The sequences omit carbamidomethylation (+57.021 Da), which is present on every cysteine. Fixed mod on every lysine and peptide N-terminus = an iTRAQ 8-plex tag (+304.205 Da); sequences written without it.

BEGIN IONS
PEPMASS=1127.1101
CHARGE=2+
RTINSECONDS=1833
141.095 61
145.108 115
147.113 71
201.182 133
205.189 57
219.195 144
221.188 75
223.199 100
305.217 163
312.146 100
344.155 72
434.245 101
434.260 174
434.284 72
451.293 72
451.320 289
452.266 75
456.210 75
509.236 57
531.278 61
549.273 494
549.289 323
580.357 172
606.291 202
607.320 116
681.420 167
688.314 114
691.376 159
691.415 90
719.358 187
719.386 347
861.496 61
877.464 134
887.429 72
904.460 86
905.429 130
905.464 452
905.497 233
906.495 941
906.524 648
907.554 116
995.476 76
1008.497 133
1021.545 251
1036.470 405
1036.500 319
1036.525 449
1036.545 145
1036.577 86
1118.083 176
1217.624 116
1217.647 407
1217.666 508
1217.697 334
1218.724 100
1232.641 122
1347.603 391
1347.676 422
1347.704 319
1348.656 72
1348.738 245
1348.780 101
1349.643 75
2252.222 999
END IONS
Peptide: EDGLWMPVDPQTEK
Estimated probability: 0.99
Also possible: none found
Chemical formula: C86[13C]14H157N23[15N]2O31S; Calculated mass: 2252.1608 Da; Precursor mass error: +19.9 ppm; Intensity explained: 35%; Residues whose order the peaks leave open: G3-L4, P7-V8, P10-Q11
Labelled peaks:
- tag ion, 305.217
- b1+, 434.260
- y1-NH3+, 434.284
- y1+, 451.320
- PQTE internal, 456.210
- b2-H2O+, 531.278
- b2+, 549.289
- y2+, 580.357
- y3+, 681.420
- b4+, 719.386
- b5+, 905.464
- y5+, 906.524
- y6+, 1021.545
- b6+, 1036.500
- precursor-H2O++, 1118.083
- y8+, 1217.666
- b8+, 1232.641
- b9+, 1347.676

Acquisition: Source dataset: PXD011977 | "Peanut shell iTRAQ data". The sample material stems from Arachis hypogaea. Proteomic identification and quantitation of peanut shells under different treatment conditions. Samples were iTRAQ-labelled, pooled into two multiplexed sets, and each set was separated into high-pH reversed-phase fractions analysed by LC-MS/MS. Conditions of this sample: run type: fraction series; material: shell; extract: high-pH reversed-phase peptide fraction; itraq channels: mixed treatment conditions. The enzyme used for digestion was trypsin. Source instrument: TripleTOF 5600.